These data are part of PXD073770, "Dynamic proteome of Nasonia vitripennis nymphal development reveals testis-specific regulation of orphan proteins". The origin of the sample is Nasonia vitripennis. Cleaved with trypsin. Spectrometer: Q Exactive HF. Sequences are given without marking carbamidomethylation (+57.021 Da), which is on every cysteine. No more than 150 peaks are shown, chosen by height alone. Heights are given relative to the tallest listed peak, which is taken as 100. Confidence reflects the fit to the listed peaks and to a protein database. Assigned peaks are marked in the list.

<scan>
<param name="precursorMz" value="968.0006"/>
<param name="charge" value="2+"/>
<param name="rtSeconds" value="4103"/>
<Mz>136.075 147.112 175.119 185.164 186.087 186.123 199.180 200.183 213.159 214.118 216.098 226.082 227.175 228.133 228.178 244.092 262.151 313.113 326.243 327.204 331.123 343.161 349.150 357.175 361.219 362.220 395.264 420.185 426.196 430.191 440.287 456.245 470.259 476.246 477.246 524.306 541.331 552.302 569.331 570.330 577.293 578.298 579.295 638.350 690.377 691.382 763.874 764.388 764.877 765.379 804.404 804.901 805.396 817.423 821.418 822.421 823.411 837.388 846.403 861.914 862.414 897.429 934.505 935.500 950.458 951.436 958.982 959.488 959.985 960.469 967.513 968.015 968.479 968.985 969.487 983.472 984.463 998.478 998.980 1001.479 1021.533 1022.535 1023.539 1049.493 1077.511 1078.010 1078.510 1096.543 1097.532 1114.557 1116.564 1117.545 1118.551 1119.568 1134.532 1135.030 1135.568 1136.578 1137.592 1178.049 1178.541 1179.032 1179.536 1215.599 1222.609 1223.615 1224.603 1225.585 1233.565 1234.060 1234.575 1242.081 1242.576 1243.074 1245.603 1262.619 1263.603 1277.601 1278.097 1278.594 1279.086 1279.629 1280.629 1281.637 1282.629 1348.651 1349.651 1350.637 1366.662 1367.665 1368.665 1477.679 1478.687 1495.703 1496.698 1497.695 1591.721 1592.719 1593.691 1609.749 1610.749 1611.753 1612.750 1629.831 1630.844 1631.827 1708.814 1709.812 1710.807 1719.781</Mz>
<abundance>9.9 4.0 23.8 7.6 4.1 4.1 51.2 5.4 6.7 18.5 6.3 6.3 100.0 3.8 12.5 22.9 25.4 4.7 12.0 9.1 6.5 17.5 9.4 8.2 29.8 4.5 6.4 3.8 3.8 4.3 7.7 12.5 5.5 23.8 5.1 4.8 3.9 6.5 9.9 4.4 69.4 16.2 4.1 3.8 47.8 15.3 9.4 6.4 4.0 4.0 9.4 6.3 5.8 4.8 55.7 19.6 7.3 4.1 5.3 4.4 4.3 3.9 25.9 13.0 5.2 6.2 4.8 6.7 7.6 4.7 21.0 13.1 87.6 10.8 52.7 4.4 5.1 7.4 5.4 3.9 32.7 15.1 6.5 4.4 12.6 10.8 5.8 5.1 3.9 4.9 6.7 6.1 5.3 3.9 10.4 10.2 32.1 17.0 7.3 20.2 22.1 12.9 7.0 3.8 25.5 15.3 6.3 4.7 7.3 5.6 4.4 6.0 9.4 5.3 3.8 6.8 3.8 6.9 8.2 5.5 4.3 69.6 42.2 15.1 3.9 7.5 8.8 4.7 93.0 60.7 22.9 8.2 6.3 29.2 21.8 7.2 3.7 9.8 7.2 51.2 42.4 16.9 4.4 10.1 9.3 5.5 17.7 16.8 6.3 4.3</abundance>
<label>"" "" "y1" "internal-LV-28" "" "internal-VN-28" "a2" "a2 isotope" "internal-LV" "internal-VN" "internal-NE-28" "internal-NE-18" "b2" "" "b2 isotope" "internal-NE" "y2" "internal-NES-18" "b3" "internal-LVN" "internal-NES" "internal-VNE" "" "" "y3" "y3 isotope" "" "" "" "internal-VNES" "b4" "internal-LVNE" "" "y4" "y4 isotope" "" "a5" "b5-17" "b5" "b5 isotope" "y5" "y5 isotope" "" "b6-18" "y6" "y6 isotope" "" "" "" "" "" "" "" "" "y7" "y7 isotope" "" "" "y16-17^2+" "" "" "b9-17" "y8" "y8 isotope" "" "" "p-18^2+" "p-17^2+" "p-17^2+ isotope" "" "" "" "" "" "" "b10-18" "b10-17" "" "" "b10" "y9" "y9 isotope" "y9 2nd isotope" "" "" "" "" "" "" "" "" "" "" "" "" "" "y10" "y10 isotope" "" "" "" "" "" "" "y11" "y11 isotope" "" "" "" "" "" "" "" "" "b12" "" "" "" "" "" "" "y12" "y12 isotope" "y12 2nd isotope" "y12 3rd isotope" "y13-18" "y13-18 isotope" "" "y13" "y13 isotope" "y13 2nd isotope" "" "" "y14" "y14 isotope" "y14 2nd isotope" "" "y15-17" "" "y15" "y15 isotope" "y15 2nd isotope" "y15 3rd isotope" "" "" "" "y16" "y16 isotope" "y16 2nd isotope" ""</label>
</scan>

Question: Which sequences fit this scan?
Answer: ILVNESGSNSLMITDVSR [near certain, 99%]

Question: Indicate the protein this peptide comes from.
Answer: Titin (A0A7M7QQV0), residues 408 to 425; number of other genes with the same peptide: 8.

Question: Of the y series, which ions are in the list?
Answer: y1, y2, y3, y4, y5, y6, y7, y8, y9, y10, y11, y12, y13, y14, y15 and y16.

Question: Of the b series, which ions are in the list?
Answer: b2, b3, b4, b5, b10 and b12.

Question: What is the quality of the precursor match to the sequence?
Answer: Error +4.5 ppm vs. calculated m/z 967.9962.